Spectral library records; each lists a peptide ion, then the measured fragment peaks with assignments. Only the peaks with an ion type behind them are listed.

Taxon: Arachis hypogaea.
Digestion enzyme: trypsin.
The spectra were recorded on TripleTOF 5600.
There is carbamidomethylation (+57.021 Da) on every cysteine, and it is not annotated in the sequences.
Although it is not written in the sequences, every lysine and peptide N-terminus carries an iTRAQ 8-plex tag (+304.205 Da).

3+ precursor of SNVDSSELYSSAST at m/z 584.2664
BEGIN PEAKS
1023.500:0.465 b7
1005.482:0.323 b7-H2O
894.450:0.160 b6
876.431:0.161 b6-H2O
807.402:0.231 b5
789.409:0.190 b5-H2O
720.392:0.255 b4
577.370:0.145 a3
506.284:1.000 b2
488.277:0.368 b2-H2O
392.246:0.494 b1
207.096:0.302 y2
END PEAKS
Confidence in the match: 0.99